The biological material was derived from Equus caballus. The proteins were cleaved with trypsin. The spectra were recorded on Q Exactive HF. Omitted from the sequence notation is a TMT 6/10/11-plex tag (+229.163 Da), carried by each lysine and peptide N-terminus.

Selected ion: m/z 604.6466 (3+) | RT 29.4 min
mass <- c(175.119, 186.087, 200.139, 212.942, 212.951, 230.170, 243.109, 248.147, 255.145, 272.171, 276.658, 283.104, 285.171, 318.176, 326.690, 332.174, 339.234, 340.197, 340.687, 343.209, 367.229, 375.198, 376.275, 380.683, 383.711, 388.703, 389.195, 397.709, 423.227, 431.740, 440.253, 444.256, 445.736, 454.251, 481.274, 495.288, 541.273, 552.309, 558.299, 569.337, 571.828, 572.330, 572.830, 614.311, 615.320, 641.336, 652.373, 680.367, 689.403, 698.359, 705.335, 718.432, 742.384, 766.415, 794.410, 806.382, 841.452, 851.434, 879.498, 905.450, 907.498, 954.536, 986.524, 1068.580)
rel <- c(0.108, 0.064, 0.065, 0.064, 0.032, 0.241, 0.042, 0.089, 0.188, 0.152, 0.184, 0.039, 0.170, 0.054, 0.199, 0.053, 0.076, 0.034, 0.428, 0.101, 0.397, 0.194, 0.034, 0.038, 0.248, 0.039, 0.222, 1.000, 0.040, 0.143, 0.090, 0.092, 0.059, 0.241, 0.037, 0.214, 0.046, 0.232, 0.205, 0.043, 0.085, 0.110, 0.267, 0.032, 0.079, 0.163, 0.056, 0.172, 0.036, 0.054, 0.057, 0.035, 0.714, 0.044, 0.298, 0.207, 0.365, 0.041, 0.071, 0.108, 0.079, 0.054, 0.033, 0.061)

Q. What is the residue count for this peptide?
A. The peptide is 14 residues long.

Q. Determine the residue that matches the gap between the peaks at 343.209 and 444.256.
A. The difference is 101.047, which corresponds to threonine (T), residue mass 101.048.

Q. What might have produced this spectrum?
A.
1. HQGQNLVTM[Oxidation]NTAPR: 99%

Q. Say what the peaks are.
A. {"175.119": "y1", "272.171": "y2", "343.209": "y3", "444.256": "y4", "558.299": "y5", "705.335": "y6", "806.382": "y7", "905.450": "y8", "367.229": "b1", "495.288": "b2", "248.147": "b2++", "552.309": "b3", "276.658": "b3++", "680.367": "b4", "340.687": "b4++", "794.410": "b5", "397.709": "b5++", "907.498": "b6", "454.251": "b6++", "255.145": "y2-NH3", "541.273": "y5-NH3", "641.336": "y6-CH4SO", "742.384": "y7-CH4SO", "841.452": "y8-CH4SO", "954.536": "y9-CH4SO", "1068.580": "y10-CH4SO", "332.174": "b4-NH3++", "388.703": "b5-H2O++", "389.195": "b5-NH3++", "445.736": "b6-NH3++", "339.234": "a1", "652.373": "a4", "766.415": "a5", "879.498": "a6", "186.087": "int QG", "243.109": "int QN", "230.170": "whole tag"}

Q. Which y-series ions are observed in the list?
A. y1, y2, y3, y4, y5, y6, y7 and y8.

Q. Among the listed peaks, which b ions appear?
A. b1, b2, b3, b4, b5 and b6.

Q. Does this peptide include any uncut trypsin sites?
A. No site was missed.

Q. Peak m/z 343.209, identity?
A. It is y3 at m/z 343.209: the last 3 residues (APR), charge 1+.